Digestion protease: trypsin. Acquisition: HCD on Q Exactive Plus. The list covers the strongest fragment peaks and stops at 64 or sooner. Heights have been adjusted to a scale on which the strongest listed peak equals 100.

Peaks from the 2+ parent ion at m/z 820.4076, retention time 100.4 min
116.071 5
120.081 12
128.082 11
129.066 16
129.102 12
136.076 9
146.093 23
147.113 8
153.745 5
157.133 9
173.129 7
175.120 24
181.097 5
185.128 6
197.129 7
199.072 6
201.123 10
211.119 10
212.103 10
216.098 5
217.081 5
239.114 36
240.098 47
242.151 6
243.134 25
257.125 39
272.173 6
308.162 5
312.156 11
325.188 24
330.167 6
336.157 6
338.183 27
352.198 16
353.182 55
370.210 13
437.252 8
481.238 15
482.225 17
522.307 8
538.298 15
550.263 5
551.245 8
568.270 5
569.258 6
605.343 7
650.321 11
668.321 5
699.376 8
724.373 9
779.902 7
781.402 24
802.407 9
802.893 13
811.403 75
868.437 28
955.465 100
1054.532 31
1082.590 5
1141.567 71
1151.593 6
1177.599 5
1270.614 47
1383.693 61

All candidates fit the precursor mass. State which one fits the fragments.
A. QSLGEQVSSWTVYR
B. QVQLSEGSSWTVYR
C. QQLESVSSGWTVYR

C, that is, QQLESVSSGWTVYR.

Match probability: 99%
Annotated peaks:
ion	m/z
Imm-Y	136.076
internal-TV-CO	173.129
y1	175.120
internal-ES-H2O	199.072
internal-TV	201.123
internal-ES	217.081
b2-H2O	239.114
b2-NH3	240.098
internal-QL	242.151
internal-LE	243.134
b2	257.125
internal-LES-H2O	312.156
internal-LES	330.167
y2	338.183
b3-H2O	352.198
b3-NH3	353.182
b3	370.210
y3	437.252
b4-H2O	481.238
b4-NH3	482.225
y4	538.298
internal-WTVY	550.263
b5-H2O	568.270
b5-NH3	569.258
b6-NH3	668.321
y5	724.373
y6	781.402
p-H2O^2	811.403
y7	868.437
y8	955.465
y9	1054.532
y10	1141.567
y11	1270.614
y12	1383.693